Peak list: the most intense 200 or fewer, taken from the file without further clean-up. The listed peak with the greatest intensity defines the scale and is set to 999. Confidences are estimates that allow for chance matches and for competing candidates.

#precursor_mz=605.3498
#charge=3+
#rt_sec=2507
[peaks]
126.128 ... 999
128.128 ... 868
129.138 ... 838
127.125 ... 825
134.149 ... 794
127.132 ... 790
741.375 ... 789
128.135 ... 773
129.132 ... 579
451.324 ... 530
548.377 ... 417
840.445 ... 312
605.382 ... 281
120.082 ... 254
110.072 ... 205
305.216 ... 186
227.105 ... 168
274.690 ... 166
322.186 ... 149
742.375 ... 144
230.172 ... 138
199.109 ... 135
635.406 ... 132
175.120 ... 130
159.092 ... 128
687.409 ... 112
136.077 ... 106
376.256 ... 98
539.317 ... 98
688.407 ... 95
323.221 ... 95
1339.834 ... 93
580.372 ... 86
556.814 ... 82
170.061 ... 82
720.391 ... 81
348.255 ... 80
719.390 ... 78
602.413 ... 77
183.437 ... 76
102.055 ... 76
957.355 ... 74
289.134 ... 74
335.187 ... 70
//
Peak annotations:
- 451.324: y1
- 548.377: y2
- 274.690: y2^2
- 635.406: y3
- 539.317: b2
- 741.375: b4
- 840.445: b5
- 199.109: int(PE-CO)
- 227.105: int(PE)
- 102.055: imm E
- 120.082: imm F
- 305.216: tag ion
- 126.128: reporter ion
- 127.125: reporter ion
- 127.132: reporter ion
- 128.128: reporter ion
- 128.135: reporter ion
- 129.132: reporter ion
- 129.138: reporter ion
- 134.149: reporter ion
- 742.375: b4+i
Match: (tmtpro)-SFSDVLPESPK(tmtpro)
Match probability: 0.99
PTMs: a TMTpro tag on the N-terminus and a TMTpro tag on K11
Calculated mass: 1813.0119 Da
Mass error: +8.7 ppm
Intensity explained: 80%
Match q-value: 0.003
Protein: GTPase-activating Rap/Ran-GAP domain-like protein 3 (Garnl3, Q3V0G7)
Organism: Mus musculus
Precursor neutral mass: 1813.028 Da
Residues whose order the peaks leave open: S1-F2, S3-D4, L6-E8

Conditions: The origin of the sample is Mus musculus. Experimental condition: material: medial prefrontal cortex. Digestion: trypsin. The mass spectrometer was Orbitrap Fusion Lumos.